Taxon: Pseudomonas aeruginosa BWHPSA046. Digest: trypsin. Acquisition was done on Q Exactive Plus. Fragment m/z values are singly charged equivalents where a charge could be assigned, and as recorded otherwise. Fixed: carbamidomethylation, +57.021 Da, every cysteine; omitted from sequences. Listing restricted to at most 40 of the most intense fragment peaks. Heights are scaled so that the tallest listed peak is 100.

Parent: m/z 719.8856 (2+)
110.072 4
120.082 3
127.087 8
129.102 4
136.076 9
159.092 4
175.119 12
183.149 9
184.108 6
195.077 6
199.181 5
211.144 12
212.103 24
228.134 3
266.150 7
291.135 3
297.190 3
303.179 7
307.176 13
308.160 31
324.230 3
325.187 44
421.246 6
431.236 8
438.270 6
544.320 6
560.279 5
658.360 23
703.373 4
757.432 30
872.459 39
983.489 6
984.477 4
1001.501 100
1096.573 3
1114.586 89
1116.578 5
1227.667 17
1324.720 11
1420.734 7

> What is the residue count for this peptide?
Residues: 13.

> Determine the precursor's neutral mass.
A neutral mass of 1437.757 Da follows from (m/z − 1.00728) × 2.

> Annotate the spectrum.
175.119: y(1) | 303.179: y(3) | 431.236: y(4) | 544.320: y(5) | 658.360: y(6) | 757.432: y(7) | 872.459: y(8) | 1001.501: y(9) | 1114.586: y(10) | 1227.667: y(11) | 1324.720: y(12) | 212.103: b(2) | 325.187: b(3) | 438.270: b(4) | 983.489: y(9)-H2O | 984.477: y(9)-NH3 | 1096.573: y(10)-H2O | 195.077: b(2)-NH3 | 307.176: b(3)-H2O | 308.160: b(3)-NH3 | 421.246: b(4)-NH3 | 184.108: a(2) | 297.190: a(3) | 183.149: PL-CO internal | 211.144: PL internal | 228.134: NL internal | 324.230: PLL internal

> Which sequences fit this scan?
NPLLEDVNLQGAR (99%)